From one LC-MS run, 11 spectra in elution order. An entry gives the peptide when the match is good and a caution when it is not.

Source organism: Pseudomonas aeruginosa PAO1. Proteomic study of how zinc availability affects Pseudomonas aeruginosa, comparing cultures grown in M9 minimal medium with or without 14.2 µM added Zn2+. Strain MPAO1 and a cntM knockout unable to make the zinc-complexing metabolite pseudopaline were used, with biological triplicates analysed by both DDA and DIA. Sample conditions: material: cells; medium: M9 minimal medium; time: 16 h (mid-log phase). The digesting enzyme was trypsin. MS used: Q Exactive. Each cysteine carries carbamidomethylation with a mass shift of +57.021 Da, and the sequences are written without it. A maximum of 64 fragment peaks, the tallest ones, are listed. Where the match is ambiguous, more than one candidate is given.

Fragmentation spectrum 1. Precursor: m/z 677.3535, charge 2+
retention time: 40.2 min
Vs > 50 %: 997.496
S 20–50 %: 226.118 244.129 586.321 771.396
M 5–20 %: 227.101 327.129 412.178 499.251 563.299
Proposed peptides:
1. IDKPEANPDNIK (90%)
Ion assignments: 997.496 y_9 | 586.321 y_5 | 244.129 DK internal | 771.396 y_7 | 563.299 y_10++ | 327.129 NPD internal | 499.251 y_9++ | 227.101 PE internal

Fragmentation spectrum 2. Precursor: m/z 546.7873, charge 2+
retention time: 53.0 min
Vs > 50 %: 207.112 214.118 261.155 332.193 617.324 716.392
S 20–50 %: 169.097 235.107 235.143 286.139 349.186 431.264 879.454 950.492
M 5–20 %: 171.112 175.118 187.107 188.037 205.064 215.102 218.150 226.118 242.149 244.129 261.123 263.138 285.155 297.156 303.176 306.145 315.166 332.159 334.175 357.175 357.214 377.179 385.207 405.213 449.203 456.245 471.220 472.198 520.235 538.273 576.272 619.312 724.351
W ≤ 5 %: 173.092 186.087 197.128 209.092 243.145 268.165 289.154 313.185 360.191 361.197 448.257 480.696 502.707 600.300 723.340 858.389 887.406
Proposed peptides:
1. AAAYVADVANK (99%)
Ion assignments: 617.324 y_6 | 716.392 y_7 | 214.118 b_3 | 207.112 AY-CO internal | 261.155 y_2 | 332.193 y_3 | 286.139 VAD internal | 431.264 y_4 | 235.107 AY internal | 879.454 y_8 | 235.143 YV-CO internal | 349.186 a_4 | 950.492 y_9 | 357.175 ADVA internal | 334.175 AYV internal | 263.138 YV internal | 377.179 b_4 | 306.145 AAY internal | 449.203 YVAD internal | 244.129 y_2-NH3 | 405.213 AAYV internal | 171.112 VA internal | 385.207 VADV internal | 187.107 DV-CO internal | 315.166 y_3-NH3 | 215.102 DV internal | 285.155 VAN internal | 538.273 precursor-NH3++ | 243.145 y_2-H2O | 600.300 y_6-NH3 | 186.087 AN internal

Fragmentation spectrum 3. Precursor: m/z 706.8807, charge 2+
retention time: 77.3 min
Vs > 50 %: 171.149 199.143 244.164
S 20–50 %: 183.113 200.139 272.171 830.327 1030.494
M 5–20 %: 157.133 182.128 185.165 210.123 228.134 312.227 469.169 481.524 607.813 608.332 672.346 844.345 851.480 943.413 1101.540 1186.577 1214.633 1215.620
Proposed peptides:
1. VVLADGSVLM(ox)QHK (90%)
Ion assignments: 199.143 b_2 | 171.149 a_2 | 1030.494 y_9 | 1101.540 y_10 | 1214.633 y_11 | 312.227 b_3 | 607.813 y_11++ | 672.346 y_5

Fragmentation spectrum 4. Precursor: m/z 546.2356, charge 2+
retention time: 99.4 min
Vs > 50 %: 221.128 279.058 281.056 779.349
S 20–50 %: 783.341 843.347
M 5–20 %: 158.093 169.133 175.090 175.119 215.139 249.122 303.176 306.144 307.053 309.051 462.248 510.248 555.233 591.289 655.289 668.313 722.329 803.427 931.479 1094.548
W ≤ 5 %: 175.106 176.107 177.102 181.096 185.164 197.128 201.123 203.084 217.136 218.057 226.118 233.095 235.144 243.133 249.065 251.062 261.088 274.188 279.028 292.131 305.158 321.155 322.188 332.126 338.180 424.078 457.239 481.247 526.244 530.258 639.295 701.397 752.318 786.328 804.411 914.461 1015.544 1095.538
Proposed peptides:
1. TFGM(ox)EGMFR (80%)
2. TFGMEGM(ox)FR (15%)
Ion assignments, assuming the first: 221.128 a_2 | 779.349 y_7-CH4SO | 843.347 y_7 | 175.119 y_1 | 306.144 b_3 | 249.122 b_2 | 722.329 y_6-CH4SO | 510.248 y_4 | 158.093 y_1-NH3 | 786.328 y_6 | 322.188 y_2 | 639.295 y_5 | 305.158 y_2-NH3

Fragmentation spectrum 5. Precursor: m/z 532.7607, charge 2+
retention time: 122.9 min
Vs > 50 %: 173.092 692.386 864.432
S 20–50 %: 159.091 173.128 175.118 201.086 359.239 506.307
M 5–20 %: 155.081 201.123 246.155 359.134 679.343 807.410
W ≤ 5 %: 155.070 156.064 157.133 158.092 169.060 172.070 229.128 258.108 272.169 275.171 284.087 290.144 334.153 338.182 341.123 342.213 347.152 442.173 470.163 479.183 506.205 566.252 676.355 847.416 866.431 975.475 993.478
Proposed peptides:
1. AEGDWFIAR (75%)
2. AEGDWFLAR (25%)
Ion assignments, assuming the first: 864.432 y_7 | 173.092 a_2 | 692.386 y_5 | 506.307 y_4 | 201.086 b_2 | 175.118 y_1 | 159.091 imm. W | 359.239 y_3 | 246.155 y_2 | 807.410 y_6 | 359.134 GDW internal | 993.478 y_8 | 158.092 y_1-NH3 | 506.205 GDWF internal | 334.153 WF internal | 258.108 b_3 | 229.128 y_2-NH3 | 342.213 y_3-NH3 | 338.182 y_5-NH3++

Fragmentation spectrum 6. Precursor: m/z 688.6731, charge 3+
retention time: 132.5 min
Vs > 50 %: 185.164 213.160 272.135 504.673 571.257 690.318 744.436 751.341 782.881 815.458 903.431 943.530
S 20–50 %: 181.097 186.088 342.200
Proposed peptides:
1. VLEAGQLGETYNVGGWNEK (60%)
Ion assignments: 185.164 a_2 | 690.318 y_6 | 213.160 b_2 | 903.431 y_8 | 342.200 b_3

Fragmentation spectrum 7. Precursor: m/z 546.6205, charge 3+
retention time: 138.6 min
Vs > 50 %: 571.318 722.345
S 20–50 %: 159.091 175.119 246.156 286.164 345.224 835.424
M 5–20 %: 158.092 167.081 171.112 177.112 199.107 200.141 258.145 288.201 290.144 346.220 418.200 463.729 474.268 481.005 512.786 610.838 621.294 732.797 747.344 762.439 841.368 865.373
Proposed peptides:
1. WALHEM(ox)GLIPEGIR (90%)
Ion assignments: 571.318 y_5 | 175.119 y_1 | 345.224 y_3 | 286.164 y_5++ | 159.091 imm. W | 474.268 y_4 | 841.368 b_7 | 171.112 GL internal | 288.201 y_2 | 158.092 y_1-NH3

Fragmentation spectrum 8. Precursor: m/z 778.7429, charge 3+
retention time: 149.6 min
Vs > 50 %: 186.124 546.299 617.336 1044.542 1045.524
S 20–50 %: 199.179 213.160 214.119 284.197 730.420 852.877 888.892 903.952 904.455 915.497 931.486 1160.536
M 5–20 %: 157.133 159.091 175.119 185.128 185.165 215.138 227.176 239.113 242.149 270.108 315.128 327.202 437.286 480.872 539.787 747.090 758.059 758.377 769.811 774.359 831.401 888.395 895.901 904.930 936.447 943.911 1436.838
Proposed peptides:
1. GKLFLGPGDEIYEGQLAGINSR (90%)
Ion assignments: 1044.542 y_10 | 617.336 y_6 | 546.299 y_5 | 186.124 b_2 | 915.497 y_9 | 730.420 y_7 | 175.119 y_1 | 242.149 LAG internal | 270.108 PGD internal | 315.128 EGQ internal

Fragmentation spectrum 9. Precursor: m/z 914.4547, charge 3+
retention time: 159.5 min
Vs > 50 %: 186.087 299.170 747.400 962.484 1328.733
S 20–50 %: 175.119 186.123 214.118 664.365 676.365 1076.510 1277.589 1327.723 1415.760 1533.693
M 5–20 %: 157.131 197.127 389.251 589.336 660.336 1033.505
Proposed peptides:
1. NVANIGQVANQVAGGADEASQASAELTR (90%)
Ion assignments: 186.087 AN internal | 747.400 y_7 | 299.170 ANI internal | 962.484 y_9 | 1533.693 y_16 | 186.123 a_2 | 676.365 y_6 | 1277.589 y_12 | 214.118 b_2 | 175.119 y_1 | 389.251 y_3 | 589.336 y_5

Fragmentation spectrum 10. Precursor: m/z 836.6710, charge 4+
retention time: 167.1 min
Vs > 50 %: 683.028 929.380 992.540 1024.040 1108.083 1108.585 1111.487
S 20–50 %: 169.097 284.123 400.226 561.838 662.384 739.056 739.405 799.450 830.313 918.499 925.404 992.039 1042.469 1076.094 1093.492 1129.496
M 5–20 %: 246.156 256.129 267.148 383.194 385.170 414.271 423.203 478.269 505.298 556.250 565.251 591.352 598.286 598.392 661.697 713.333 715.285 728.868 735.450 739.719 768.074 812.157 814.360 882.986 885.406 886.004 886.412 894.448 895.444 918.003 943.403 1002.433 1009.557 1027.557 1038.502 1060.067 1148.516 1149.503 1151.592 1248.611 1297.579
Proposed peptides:
1. VPGETNTDDLSPAPDAWSRPDIPLHALAM(ox)LK (85%)
Ion assignments: 929.380 b_9 | 1108.585 y_20++ isotope | 1024.040 y_18++ | 1111.487 b_21++ | 1108.083 y_20++ | 683.028 y_18+++ | 992.540 y_18-CH4SO++ isotope | 992.039 y_18-CH4SO++ | 662.384 y_6 | 1129.496 b_11 | 400.226 y_7++ | 561.838 y_10++ | 284.123 PGE internal | 918.499 y_16++ isotope | 739.056 y_20+++ | 799.450 y_7 | 169.097 PA internal | 1042.469 b_10 | 505.298 y_9++ | 918.003 y_16++ | 598.392 y_6-CH4SO | 591.352 y_5 | 1151.592 y_21++ | 383.194 b_4 | 478.269 y_4 | 1297.579 b_13 | 713.333 PDAWSR internal | 735.450 y_7-CH4SO | 256.129 SPA internal | 886.004 y_16-CH4SO++ | 814.360 b_8 | 385.170 PGET internal | 768.074 y_21+++ | 598.286 b_6 | 414.271 y_4-CH4SO

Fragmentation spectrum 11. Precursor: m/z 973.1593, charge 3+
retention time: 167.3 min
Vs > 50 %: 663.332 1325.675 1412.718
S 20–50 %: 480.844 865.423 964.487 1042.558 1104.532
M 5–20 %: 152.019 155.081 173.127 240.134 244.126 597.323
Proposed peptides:
1. EHGGGSIINVASINGVSPGEFQGIYSVTK (90%)
Ion assignments: 1325.675 y_12 | 1412.718 y_13 | 663.332 y_12++ | 1104.532 b_23++ | 1042.558 y_9 | 865.423 b_9 | 964.487 b_10 | 597.323 y_5 | 155.081 PG internal